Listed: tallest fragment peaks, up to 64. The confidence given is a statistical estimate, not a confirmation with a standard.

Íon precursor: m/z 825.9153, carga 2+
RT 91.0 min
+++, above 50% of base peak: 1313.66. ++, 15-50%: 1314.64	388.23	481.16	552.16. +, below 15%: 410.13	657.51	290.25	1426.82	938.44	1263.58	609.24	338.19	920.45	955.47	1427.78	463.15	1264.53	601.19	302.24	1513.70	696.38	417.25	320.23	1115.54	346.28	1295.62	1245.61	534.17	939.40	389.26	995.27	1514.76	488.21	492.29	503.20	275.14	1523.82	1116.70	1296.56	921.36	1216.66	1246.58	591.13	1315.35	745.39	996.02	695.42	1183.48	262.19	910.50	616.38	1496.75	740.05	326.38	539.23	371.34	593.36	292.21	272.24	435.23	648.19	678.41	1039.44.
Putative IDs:
* HSIPTC[+57.0215]EIPLDVGGR (firm)
Mods: carbamidomethylation on C6
Monoisotopic mass: 1649.8195 Da
Precursor error: -2.1 ppm
Share of listed intensity explained: 69%
Bond coverage: 10 of 14
From protein: Glucose-6-phosphate isomerase (B9G79_14760, A0A1Z3NBC0)
Protein's organism: Bdellovibrio bacteriovorus
Peak labels: 388.23 -> y4; 503.20 -> y5; 616.38 -> y6; 955.47 -> y9; 1115.54 -> y10; 1216.66 -> y11; 609.24 -> y11^2+; 1313.66 -> y12; 657.51 -> y12^2+; 1426.82 -> y13; 1513.70 -> y14; 338.19 -> b3; 435.23 -> b4; 938.44 -> b8; 1263.58 -> b11; 695.42 -> y7-18; 1295.62 -> y12-18; 320.23 -> b3-18; 417.25 -> b4-18; 920.45 -> b8-18; 1245.61 -> b11-18; 389.26 -> y4 isotope; 921.36 -> b8-18 isotope; 939.40 -> b8 isotope; 1116.70 -> y10 isotope; 1246.58 -> b11-18 isotope; 1264.53 -> b11 isotope; 1314.64 -> y12 isotope; 1427.78 -> y13 isotope; 1514.76 -> y14 isotope

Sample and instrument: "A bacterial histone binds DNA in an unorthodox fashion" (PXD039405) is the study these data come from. Sample conditions: organism: Bdellovibrio bacteriovorus; material: cells; extract: sucrose gradient top fraction (soluble cytosolic proteins); method: LTQ Orbitrap Velos, CID, 120 min stepped gradient. Digestion protease: trypsin. Fragmentation = CID. Fragment tolerance: 0.5 m/z.